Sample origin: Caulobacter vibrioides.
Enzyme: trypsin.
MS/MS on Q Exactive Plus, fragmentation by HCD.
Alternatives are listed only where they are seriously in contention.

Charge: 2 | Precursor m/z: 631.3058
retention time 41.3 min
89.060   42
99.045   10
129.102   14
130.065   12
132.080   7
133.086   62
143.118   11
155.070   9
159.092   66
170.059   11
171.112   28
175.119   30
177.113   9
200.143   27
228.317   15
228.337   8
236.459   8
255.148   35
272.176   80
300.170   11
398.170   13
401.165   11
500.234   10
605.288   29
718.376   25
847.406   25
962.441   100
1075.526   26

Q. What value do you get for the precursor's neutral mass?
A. By the relation M = (m/z − 1.00728) × 2, M is 1260.597 Da.

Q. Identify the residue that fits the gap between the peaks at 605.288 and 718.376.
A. The step is 113.088; leucine or isoleucine (L/I) has residue mass 113.084 and matches it.

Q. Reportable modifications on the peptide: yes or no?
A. Modifications to report: none.

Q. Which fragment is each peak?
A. W immonium = 159.092, y1 = 175.119, a2 = 272.176, b2 = 300.170, y5 = 605.288, y6 = 718.376, y8 = 962.441, y9 = 1075.526

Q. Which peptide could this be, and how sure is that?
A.
1. WLDELTEAER (99%)

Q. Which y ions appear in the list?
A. y1, y5, y6, y8 and y9.

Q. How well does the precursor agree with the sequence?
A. Since the calculated m/z is 631.3066, the error works out to -1.3 ppm.

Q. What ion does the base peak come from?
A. That peak, m/z 962.441, is y8: the last 8 residues (DELTEAER), charge 1+.

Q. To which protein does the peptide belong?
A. GumN superfamily protein (CCNA_00734, A0A0H3C655), residues 103 to 112.